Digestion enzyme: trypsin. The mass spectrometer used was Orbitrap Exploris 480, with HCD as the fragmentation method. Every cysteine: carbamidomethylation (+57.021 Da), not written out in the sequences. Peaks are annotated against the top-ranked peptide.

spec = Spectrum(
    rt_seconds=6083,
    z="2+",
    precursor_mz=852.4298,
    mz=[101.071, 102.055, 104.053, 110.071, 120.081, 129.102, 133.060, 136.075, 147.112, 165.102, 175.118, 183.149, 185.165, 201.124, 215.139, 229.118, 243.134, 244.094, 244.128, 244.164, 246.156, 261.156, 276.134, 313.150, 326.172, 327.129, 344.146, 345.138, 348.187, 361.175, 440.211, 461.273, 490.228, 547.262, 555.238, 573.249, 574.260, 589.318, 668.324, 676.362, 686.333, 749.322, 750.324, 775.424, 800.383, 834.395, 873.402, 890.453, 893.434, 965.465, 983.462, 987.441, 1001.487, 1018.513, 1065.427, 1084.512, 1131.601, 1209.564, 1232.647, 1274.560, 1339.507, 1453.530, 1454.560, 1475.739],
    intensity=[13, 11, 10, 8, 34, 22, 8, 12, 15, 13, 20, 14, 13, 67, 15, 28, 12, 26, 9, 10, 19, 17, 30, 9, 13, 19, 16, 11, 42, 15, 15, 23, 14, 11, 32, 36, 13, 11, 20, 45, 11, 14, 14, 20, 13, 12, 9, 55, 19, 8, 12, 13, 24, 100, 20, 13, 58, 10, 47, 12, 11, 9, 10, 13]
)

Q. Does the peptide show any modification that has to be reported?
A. No modifications to list.

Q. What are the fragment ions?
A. 1018.513 -> y9, 201.124 -> a2, 1131.601 -> y10, 890.453 -> y8, 1232.647 -> y11, 676.362 -> y6, 348.187 -> y3, 573.249 -> b5, 555.238 -> b5-H2O, 229.118 -> b2, 244.094 -> int(DQ), 1001.487 -> y9-NH3, 461.273 -> y4, 129.102 -> y1-H2O, 775.424 -> y7, 668.324 -> b6-H2O, 327.129 -> int(DQT-H2O), 261.156 -> y2, 344.146 -> b3, 215.139 -> int(TI), 147.112 -> y1, 101.071 -> immonium Q, 1475.739 -> y13, 686.333 -> b6, 345.138 -> int(DQT), 244.128 -> y2-NH3

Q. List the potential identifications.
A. DIDQTIQDVSQLSNK - very strong